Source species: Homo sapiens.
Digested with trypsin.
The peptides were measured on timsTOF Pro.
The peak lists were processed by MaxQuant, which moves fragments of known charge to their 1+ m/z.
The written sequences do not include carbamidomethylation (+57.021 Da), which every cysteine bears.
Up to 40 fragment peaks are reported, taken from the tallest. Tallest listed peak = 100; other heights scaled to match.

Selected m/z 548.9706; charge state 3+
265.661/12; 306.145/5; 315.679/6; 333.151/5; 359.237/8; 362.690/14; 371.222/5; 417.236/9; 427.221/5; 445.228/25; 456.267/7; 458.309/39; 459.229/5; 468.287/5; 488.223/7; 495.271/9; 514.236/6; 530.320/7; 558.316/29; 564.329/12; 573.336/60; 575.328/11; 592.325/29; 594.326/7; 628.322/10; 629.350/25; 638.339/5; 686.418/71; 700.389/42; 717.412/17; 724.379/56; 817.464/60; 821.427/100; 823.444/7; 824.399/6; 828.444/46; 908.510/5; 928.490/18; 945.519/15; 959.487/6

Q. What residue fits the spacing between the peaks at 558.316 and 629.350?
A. Gap 71.034: alanine (A), residue mass 71.037.

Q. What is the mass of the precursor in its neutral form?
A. Using (m/z − 1.00728) × 3, the mass is 1643.890 Da.

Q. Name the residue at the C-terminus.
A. Arginine, i.e. R.

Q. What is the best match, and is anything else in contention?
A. HGHLIAAQMLDVAIR
Probability: 99%

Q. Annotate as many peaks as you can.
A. 359.24 [y3], 417.24 [a4], 427.22 [b4-H2O], 445.23 [b4], 458.31 [y4], 459.23 [int. MLDV], 530.32 [a5], 558.32 [b5], 573.34 [y5], 592.33 [y11-NH3^2+], 629.35 [b6], 686.42 [y6], 700.39 [b7], 817.46 [y7], 828.44 [b8], 928.49 [y8-NH3], 945.52 [y8], 959.49 [b9]

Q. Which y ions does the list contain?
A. y3, y4, y5, y6, y7 and y8.